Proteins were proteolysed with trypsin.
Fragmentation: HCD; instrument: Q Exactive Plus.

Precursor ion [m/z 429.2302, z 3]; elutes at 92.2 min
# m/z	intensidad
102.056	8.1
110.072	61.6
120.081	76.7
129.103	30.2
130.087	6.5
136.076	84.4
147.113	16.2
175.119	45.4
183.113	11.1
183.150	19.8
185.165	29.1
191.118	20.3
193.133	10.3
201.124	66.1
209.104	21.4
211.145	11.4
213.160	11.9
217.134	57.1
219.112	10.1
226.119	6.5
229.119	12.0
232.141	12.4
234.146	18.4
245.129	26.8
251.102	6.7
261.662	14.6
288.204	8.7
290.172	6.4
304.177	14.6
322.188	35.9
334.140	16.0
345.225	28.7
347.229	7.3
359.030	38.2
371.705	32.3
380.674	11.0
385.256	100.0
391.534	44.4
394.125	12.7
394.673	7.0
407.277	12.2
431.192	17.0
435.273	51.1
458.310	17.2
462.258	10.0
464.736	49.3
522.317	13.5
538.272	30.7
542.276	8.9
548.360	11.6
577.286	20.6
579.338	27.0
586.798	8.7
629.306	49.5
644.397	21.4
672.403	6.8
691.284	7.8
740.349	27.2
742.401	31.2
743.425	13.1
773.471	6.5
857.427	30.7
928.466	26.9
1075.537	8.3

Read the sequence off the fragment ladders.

The precursor's neutral mass is 1284.669 Da, given m/z 429.2302 and charge 3+.

Start at 19.018 (water plus a proton) and follow the y series from the C-terminus:
y1 175.119: +156.101 = R
y2 288.204: +113.085 = L/I
y3 385.256: +97.052 = P
y4 522.317: +137.061 = H
y5 579.338: +57.021 = G
y6 742.401: +163.063 = Y
y7 857.427: +115.026 = D
y8 928.466: +71.039 = A
y9 1075.537: +147.071 = F
From the end of the y ladder to the whole peptide (MH+): 210.14 = a gap that may be L/I + P (this step gives no order)

The steps fix [210.14]FADYGHPLR, where a mass stands for residues that they leave open. Mass does not tell L from I, so L stands for either.

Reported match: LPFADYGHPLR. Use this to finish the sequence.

210.14: LP, 210.137 by calculation
Peptide mass: 1284.662 Da (calculated).

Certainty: 0.99
What each peak is:
385.256: y3
136.076: Y immonium
120.081: F immonium
110.072: H immonium
217.134: internal PF-CO
464.736: y8^2
175.119: y1
391.534: y10^3
371.705: y6^2
742.401: y6
538.272: y9^2
857.427: y7
579.338: y5
928.466: y8
245.129: internal PF
191.118: internal FA-CO
183.150: a2
431.192: internal PFAD
334.140: internal FAD
261.662: y4^2
522.317: y4
211.145: b2
193.133: y3^2
219.112: internal FA
288.204: y2
586.798: y10^2
1075.537: y9
290.172: y5^2